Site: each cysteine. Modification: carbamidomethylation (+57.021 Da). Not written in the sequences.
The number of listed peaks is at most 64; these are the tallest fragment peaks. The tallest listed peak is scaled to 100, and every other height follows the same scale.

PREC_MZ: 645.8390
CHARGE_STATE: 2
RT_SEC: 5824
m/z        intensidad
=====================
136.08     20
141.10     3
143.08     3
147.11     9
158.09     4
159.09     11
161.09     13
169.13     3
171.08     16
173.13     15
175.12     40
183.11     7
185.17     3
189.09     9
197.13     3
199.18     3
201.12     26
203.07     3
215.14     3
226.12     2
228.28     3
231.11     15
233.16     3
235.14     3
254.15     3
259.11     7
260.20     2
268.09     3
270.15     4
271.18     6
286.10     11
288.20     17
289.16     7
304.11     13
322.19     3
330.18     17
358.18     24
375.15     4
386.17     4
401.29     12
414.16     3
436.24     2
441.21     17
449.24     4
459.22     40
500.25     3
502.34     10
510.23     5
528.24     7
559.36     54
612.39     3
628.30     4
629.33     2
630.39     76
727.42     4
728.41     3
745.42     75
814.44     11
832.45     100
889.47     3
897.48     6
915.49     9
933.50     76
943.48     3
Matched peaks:
- y1 +R, 175.12
- y2 +I, 288.20
- y3 +I, 401.29
- y4 +T, 502.34
- y5 +G, 559.36
- y6 +A, 630.39
- y7 +D, 745.42
- y8 +S, 832.45
- y9 +T, 933.50
- b2 +(pyro)-QF, 259.11
- b3 +V, 358.18
- b4 +T, 459.22
- y1-NH3, 158.09
- y2-NH3, 271.18
- y6-H2O, 612.39
- y8-H2O, 814.44
- y9-H2O, 915.49
- b4-H2O, 441.21
- b5-H2O, 528.24
- a2, 231.11
- a3, 330.18
- int TS-CO, 161.09
- int TS-H2O, 171.08
- int VT-CO, 173.13
- int VT-H2O, 183.11
- int TS, 189.09
- int TI-H2O, 197.13
- int VT, 201.12
- int SD, 203.07
- int TI, 215.14
- int TSD-H2O, 286.10
- int TSD, 304.11
- int TSDA, 375.15
Peptide call: (pyro)-QFVTSDAGTIIR, near certain
Modifications: cyclisation to pyroglutamate on the N-terminus
Chemical formula: C57H91N15O19
Bonds covered: 10 of 11
Protein: T-complex protein 1 subunit theta (791084, A1YM11)
Residues: 63-74
Protein's organism: Bombyx mori
Precursor neutral mass: 1289.663 Da
Order not fixed by the main ion series: Q1-F2

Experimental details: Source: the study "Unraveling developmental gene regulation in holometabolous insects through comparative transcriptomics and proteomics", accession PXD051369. The material is from Bombyx mori. The digesting enzyme was trypsin. How were the spectra acquired? On Orbitrap Exploris 480, using HCD.